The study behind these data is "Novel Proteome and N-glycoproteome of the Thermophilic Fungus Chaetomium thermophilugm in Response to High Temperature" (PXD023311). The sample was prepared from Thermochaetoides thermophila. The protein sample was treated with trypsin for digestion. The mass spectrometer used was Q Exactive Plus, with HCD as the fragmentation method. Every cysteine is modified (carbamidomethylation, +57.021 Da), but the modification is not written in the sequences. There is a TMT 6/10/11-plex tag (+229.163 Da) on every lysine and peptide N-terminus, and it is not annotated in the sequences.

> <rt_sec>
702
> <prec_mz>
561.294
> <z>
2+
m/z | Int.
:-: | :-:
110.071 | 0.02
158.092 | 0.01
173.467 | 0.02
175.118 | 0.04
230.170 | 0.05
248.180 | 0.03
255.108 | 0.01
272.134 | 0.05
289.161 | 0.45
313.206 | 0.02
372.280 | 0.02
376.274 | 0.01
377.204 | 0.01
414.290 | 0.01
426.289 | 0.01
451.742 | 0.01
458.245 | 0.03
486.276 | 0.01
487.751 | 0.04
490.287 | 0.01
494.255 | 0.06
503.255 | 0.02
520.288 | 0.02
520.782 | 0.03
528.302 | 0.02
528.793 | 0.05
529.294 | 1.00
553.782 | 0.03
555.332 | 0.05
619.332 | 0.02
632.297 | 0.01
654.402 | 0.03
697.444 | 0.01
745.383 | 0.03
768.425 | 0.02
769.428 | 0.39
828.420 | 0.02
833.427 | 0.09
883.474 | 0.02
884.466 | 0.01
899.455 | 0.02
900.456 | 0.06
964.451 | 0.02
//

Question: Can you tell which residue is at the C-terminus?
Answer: R = arginine.

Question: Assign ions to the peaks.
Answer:
y1 +R 175.12
y2 +N 289.16
y4 +VD 503.26
y5 +E 632.30
y6 +L 745.38
b1 +M[+15.9949] 377.20
b2 +L 490.29
b3 +E 619.33
b5 +VD 833.43
y1-NH3 158.09
y2-NH3 272.13
b2-CH4SO 426.29
b3-CH4SO 555.33
b4-CH4SO 654.40
b5-CH4SO 769.43
b6-CH4SO 883.47
p-CH4SO^2 529.29
intact tag 230.17

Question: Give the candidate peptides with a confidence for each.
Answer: {"M[+15.9949]LEVDNR": "99%"}

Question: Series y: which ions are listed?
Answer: y1, y2, y4, y5 and y6.

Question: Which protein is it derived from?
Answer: Cytochrome c oxidase subunit 2 (CTHT_m000310, G1DJA1, Chaetomium thermophilum), residues 159 to 165.

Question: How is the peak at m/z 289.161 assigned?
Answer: The ion y2 accounts for m/z 289.161: the last 2 residues (NR), charge 1+.